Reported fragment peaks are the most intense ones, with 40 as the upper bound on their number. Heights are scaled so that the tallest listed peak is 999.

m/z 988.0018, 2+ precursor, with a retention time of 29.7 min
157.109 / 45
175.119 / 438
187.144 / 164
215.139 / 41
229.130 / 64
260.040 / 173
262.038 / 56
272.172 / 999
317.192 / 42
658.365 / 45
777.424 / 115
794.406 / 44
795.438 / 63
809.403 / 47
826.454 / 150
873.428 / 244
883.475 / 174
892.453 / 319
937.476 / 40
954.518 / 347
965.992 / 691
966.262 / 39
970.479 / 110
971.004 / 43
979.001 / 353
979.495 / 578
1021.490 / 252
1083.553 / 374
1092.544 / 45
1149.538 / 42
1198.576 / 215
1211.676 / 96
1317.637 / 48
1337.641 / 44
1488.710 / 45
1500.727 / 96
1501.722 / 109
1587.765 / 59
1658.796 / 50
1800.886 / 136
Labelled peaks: precursor-NH3 2+ (979.495) | y1 (175.119) | y12 (1083.553) | precursor-H2O 2+ (979.001) | y11 (954.518) | b8 (892.453) | b9 (1021.490) | y13 (1198.576) | y10 (883.475) | a2 (187.144) | y9 (826.454) | b19 (1800.886) | b7 (777.424) | y15-NH3 iso1 (1501.722) | y15-NH3 (1500.727) | y2-NH3 (229.130) | b16 (1587.765) | b17 (1658.796) | b13 (1317.637) | b10 (1092.544) | y7 (658.365) | b15 (1488.710) | y1-H2O (157.109) | b16 2+ (794.406) | y14-NH3 (1337.641) | y3 (317.192) | b11 (1149.538) | b2 (215.139) | y19 2+ (937.476)
Hits:
1. TISGVYRDEAGPAGNVAAAR: 99%
Calculated mass: 1973.9919 Da | Cleavages seen: 12 of 19 | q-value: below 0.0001

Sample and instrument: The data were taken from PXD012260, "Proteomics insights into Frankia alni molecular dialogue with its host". Source organism: Frankia alni ACN14a. The sample: strain: ACN14a. Digestion protease: trypsin. The mass spectrometer was Q Exactive.